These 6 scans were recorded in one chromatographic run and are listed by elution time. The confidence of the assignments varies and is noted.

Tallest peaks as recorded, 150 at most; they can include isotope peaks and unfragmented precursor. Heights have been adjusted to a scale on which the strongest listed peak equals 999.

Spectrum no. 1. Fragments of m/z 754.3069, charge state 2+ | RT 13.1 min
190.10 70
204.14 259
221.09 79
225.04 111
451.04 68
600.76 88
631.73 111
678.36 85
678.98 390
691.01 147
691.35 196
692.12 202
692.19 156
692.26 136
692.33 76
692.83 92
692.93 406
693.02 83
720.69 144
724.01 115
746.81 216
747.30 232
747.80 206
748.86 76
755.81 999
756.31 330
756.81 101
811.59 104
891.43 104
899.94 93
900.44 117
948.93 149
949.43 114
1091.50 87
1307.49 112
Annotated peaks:
y2 +GK 204.14
Possible sequences:
- C[Carbamidomethyl]PC[Carbamidomethyl]HGSQYNAEGK (confidence 0.60)
- another sequence or form (confidence 0.40)

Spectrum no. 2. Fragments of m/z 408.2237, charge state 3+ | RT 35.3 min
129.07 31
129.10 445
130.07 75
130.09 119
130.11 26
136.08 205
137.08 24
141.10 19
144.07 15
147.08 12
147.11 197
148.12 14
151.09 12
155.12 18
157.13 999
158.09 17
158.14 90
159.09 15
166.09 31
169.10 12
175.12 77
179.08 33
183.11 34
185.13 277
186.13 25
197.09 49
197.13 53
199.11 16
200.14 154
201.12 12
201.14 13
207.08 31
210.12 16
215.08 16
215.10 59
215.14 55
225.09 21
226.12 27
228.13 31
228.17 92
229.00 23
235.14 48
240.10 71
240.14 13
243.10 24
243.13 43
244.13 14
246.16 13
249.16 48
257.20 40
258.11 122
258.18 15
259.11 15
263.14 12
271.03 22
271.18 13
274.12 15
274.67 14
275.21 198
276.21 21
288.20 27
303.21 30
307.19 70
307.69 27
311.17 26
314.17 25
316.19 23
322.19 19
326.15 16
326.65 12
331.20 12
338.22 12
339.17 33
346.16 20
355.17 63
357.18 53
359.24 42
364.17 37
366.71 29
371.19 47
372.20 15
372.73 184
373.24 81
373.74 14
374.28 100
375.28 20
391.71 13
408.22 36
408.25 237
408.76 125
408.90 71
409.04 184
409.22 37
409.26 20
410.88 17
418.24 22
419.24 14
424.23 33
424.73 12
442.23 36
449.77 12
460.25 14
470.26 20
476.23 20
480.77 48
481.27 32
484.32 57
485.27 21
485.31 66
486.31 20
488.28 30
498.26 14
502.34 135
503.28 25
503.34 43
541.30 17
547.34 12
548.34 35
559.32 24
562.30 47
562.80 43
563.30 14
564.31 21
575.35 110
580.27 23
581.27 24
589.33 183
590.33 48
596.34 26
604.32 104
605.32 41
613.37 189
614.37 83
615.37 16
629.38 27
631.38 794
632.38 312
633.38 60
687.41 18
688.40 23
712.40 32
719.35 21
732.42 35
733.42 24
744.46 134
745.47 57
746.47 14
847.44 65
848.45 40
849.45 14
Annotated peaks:
y1 +K 147.11
y2 +R 303.21
y3 +D 418.24
y4 +W 604.32
y5 +K 732.42
y5^2+ 366.71
y6 +D 847.44
y6^2+ 424.23
y7^2+ +L 480.77
y8^2+ +Y 562.30
b2 +VY 263.14
y1-18 129.10
y1-17 130.09
a2 235.14
precursor^3+ 408.22
imm(Y) 136.08
imm(W) 159.09
y1-18 iso1 130.11
imm(Y) iso1 137.08
y1 iso1 148.12
y3 iso1 419.24
y6^2+ iso1 424.73
y7^2+ iso1 481.27
y8^2+ iso1 562.80
y8^2+ iso2 563.30
y4 iso1 605.32
y5 iso1 733.42
y6 iso1 848.45
y6 iso2 849.45
Possible sequences:
- VYLDKWDRK (confidence 0.90)

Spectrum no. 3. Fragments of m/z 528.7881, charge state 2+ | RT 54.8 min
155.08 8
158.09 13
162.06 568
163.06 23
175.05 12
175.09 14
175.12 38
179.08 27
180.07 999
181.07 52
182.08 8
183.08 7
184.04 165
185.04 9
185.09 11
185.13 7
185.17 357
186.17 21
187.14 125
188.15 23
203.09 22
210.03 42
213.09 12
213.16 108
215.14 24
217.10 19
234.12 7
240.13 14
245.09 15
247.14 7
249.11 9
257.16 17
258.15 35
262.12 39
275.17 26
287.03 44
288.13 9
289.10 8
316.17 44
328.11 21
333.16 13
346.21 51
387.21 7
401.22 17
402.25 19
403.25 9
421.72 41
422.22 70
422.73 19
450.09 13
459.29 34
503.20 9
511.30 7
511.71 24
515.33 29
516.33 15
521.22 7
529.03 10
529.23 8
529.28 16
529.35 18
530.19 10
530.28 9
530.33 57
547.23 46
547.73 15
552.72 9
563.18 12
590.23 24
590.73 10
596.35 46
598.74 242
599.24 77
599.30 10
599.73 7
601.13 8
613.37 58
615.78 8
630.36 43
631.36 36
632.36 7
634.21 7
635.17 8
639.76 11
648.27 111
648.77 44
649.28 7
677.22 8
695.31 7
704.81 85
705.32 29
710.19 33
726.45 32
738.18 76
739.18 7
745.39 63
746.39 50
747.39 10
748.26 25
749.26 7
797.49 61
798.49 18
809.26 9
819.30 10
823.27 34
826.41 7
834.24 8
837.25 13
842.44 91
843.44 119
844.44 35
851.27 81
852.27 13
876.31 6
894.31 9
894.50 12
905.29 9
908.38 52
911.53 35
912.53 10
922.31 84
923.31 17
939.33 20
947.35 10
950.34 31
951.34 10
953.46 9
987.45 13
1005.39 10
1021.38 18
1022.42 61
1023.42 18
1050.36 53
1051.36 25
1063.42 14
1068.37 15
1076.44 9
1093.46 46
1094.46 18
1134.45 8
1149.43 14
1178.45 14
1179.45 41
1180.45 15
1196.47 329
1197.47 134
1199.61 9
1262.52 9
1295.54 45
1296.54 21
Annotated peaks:
y1 +R 175.12
y4 +AGV 402.25
y5 +L 515.33
y6 +D 630.36
y7 +D 745.39
y8 +P 842.44
y8^2+ 421.72
b2 +TL 215.14
y1-17 158.09
y2-17 257.16
a2 187.14
a2 iso1 188.15
y4 iso1 403.25
y5 iso1 516.33
y6 iso1 631.36
y6 iso2 632.36
y7 iso1 746.39
y7 iso2 747.39
Possible sequences:
- TLPDDLAGVR (confidence 0.90)

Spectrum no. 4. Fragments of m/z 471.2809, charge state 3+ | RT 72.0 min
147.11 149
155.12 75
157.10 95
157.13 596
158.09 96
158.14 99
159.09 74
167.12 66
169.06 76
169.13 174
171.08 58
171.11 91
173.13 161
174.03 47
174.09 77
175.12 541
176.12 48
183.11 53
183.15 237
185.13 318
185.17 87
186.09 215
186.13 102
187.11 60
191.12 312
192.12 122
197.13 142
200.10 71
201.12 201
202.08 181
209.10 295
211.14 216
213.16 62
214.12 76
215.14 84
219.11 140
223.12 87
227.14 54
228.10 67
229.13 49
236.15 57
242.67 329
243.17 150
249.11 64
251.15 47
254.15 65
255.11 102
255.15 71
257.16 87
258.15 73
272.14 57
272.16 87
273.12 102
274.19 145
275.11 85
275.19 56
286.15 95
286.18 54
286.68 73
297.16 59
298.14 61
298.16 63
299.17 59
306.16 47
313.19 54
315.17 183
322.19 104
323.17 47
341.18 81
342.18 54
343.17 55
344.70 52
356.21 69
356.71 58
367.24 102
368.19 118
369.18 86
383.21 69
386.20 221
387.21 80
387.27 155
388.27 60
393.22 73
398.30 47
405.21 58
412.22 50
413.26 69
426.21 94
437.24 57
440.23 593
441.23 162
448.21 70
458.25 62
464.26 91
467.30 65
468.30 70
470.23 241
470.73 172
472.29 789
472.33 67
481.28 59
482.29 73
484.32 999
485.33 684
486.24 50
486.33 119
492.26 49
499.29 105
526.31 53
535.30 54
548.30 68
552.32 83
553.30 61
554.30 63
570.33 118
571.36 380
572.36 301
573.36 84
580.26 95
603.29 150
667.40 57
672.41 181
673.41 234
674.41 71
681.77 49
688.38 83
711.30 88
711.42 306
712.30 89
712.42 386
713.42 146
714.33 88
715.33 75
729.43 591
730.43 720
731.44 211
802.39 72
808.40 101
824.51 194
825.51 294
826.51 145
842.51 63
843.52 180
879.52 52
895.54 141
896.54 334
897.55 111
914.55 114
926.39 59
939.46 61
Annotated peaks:
y1 +R 175.12
y2 +V 274.19
y3 +I 387.27
y4 +P 484.32
y4^2+ 242.67
y5 +S 571.36
y5^2+ 286.18
y6 +T 672.41
y7 +G 729.43
y8 +L 842.51
b2 +LA 185.13
b3 +N 299.17
b4 +S 386.20
b5 +L 499.29
b6 +A 570.33
y1-17 158.09
y2-17 257.16
y4-17 467.30
y7-18 711.42
y7-18^2+ 356.21
y8-18 824.51
y9-18 895.54
b2-18 167.12
b4-18 368.19
b4-17 369.18
b5-18 481.28
b6-18 552.32
b6-17 553.30
a2 157.13
internal-SLA-18 254.15
internal-ANS-18 255.11
internal-SLA 272.16
internal-ANS 273.12
internal-NSL-18 297.16
internal-NSL 315.17
a2 iso1 158.14
y1 iso1 176.12
b2 iso1 186.13
y4^2+ iso1 243.17
y2 iso1 275.19
y7-18^2+ iso1 356.71
b4 iso1 387.21
y3 iso1 388.27
y4 iso1 485.33
y4 iso2 486.33
Possible sequences:
- LANSLALGTSPIVR (confidence 0.99)

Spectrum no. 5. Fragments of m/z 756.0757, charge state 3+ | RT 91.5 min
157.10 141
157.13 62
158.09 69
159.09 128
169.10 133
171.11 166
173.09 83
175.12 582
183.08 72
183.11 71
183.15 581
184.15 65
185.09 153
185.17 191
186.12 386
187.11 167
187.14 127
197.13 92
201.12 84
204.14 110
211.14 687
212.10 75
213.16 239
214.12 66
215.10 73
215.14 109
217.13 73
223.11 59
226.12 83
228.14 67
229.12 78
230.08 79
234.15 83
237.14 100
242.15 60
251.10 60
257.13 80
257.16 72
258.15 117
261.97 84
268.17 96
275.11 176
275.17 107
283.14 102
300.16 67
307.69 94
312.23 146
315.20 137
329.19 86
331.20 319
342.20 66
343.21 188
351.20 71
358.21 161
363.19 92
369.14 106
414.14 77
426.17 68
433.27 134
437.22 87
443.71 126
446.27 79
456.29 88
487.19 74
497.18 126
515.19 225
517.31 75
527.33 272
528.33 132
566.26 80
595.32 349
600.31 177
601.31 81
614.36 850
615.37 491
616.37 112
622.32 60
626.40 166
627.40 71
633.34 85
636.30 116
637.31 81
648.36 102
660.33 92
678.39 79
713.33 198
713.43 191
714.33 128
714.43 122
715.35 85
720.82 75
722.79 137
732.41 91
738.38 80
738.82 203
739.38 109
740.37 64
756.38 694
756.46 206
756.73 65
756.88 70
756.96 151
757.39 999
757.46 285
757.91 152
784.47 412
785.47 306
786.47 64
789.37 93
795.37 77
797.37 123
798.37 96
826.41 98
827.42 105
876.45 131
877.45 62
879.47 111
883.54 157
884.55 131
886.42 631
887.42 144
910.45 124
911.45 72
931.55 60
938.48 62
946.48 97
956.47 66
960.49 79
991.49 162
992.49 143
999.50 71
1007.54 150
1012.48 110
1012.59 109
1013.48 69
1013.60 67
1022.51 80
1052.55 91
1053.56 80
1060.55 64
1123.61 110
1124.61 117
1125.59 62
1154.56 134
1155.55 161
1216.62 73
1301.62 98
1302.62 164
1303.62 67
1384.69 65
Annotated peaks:
y1 +R 175.12
y4 +GIT 446.27
y5 +A 517.31
y6 +P 614.36
y6^2+ 307.69
y7 +V 713.43
y8 +A 784.47
y9 +V 883.54
y10 +E 1012.59
b2 +VL 213.16
b3 +V 312.23
b11 1052.55
b12 +A 1123.61
y1-17 158.09
y3-18^2+ 186.12
y9-18^2+ 433.27
a2 185.17
internal-AGP 226.12
internal-AGI 242.15
internal-AVP 268.17
internal-EVA 300.16
internal-VLE 342.20
y6 iso1 615.37
y6 iso2 616.37
y7 iso1 714.43
y8 iso1 785.47
y8 iso2 786.47
y9 iso1 884.55
y10 iso1 1013.60
b11 iso1 1053.56
b12 iso1 1124.61
Possible sequences:
- VLVLEAGPTGDAMEVAVPAGITR (confidence 0.99)

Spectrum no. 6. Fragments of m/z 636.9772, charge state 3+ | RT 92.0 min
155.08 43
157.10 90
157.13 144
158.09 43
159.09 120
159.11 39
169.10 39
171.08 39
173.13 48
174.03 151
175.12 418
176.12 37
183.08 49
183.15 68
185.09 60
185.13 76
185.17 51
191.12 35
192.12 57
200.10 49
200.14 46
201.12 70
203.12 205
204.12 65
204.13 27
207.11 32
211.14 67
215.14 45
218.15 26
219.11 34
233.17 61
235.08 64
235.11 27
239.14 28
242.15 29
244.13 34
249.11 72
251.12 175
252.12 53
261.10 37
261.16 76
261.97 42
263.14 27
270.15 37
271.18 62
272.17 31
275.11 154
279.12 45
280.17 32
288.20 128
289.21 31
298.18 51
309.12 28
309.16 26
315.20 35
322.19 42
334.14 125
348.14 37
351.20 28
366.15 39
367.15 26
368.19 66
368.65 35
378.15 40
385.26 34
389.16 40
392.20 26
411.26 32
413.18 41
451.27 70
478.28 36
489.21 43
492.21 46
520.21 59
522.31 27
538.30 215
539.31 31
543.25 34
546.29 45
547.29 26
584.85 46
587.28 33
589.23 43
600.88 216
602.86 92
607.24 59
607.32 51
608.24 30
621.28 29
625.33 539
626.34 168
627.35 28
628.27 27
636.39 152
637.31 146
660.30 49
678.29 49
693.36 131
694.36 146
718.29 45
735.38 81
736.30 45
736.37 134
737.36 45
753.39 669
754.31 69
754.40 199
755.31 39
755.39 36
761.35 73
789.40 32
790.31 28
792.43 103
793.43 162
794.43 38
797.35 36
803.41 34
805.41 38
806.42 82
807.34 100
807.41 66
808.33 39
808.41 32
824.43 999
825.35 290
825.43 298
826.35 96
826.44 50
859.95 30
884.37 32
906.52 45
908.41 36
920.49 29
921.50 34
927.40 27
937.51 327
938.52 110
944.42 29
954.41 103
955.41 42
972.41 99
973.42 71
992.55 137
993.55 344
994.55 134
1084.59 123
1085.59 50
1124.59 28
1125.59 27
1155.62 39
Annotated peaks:
y1 +R 175.12
y2 +I 288.20
y3 +Y 451.27
y4 +S 538.30
y5 +S 625.33
y6 +Q 753.39
y7 +A 824.43
y8 +L 937.51
y9 +F 1084.59
y10 +A 1155.62
b2 +M[Oxidation]S 235.08
b3 +V 334.14
b5 +GE 520.21
b6 +S 607.24
b7 +F 754.31
b8 +A 825.35
b9 +F 972.41
y1-17 158.09
y2-17 271.18
y5-18 607.32
y6-18 735.38
y6-17 736.37
y6-18^2+ 368.19
y7-18 806.42
y8-17 920.49
b2-64 171.08
b3-64 270.15
b6-18 589.23
b7-18 736.30
b8-64 761.35
b8-18 807.34
b9-64 908.41
b9-18 954.41
a5 492.21
a8 797.35
a9 944.42
internal-VG 157.10
internal-LA-28 157.13
internal-LA 185.13
internal-FA-28 191.12
internal-AQ 200.10
internal-SF-28 207.11
internal-FA 219.11
internal-FL-28 233.17
internal-SF 235.11
internal-SVG 244.13
internal-FL 261.16
y1 iso1 176.12
y2 iso1 289.21
y4 iso1 539.31
b6 iso1 608.24
y5 iso1 626.34
y6 iso1 754.40
b7 iso1 755.31
y6 iso2 755.39
y7 iso1 825.43
b8 iso1 826.35
y7 iso2 826.44
y8 iso1 938.52
b9-18 iso1 955.41
b9 iso1 973.42
y9 iso1 1085.59
Possible sequences:
- M[Oxidation]SVGESFAFLAQSSYIR (confidence 0.99)

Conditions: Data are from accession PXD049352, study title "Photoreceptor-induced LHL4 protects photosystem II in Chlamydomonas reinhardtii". Sample: Chlamydomonas reinhardtii. The study examines how the LHC-like protein LHL4, induced by UV-B and blue light photoreceptor signalling in Chlamydomonas reinhardtii, protects photosystem II under light stress. Crosslinking mass spectrometry was applied to LHL4-containing blue native gel bands from thylakoids to map its interaction with monomeric photosystem II core complexes. For digestion, trypsin was used. The instrument was Orbitrap Exploris 480.